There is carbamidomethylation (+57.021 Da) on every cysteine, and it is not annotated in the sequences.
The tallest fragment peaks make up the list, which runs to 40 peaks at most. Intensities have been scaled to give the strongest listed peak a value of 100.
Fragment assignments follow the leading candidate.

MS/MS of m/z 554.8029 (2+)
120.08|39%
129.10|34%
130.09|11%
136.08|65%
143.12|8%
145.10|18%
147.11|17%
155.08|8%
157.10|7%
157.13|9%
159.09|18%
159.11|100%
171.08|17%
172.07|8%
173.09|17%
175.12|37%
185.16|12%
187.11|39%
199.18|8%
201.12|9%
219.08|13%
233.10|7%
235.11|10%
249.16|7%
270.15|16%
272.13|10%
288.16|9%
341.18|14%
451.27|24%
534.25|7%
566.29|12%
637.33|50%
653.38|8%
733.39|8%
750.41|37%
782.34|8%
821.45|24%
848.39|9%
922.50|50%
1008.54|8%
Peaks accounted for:
175.12	y1+ +R
451.27	y3+ +YI
566.29	y4+ +D
637.33	y5+ +A
750.41	y6+ +I
821.45	y7+ +A
922.50	y8+ +T
187.11	b2+ +SV
288.16	b3+ +T
733.39	y6-NH3+
270.15	b3-H2O+
341.18	b4-H2O+
159.11	a2+
145.10	internal TA-CO
155.08	internal TA-H2O
173.09	internal TA
201.12	internal VT
136.08	immonium Y
Suggested sequence: SVTAIADYIR
Probability: 0.99
Modifications: none; Molecular formula: C49H81N13O16; Monoisotopic mass: 1107.5924 Da; Matched intensity: 66%; Cleavages seen: 7 of 9; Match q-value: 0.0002; Source protein: Endoplasmic reticulum resident protein 44 (ERP44, A0A8V0XZJ3); Taxon: Gallus gallus; Neutral mass: 1107.591 Da

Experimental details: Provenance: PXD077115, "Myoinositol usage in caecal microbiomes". Sample from Gallus gallus. The study asks how gut bacteria of laying hens use myo-inositol, using anaerobic enrichment cultures from ileal and caecal digesta of three hens grown in minimal medium without myo-inositol, with unlabelled myo-inositol or with 13C-labelled myo-inositol. Cultures were sampled over a 36 h time course for metaproteomics with protein stable-isotope probing and 13C-NMR metabolomics. Sample conditions: material: enrichment culture cell pellet from caecal digesta; treatment: 13C-labelled myo-inositol, 1 mM; dose: 1 mM; time: 8 hour incubation; medium: anaerobic minimal medium, 39 °C. Enzymatic digestion was performed using trypsin. For these measurements the instrument was Q Exactive HF and fragmentation was done by HCD.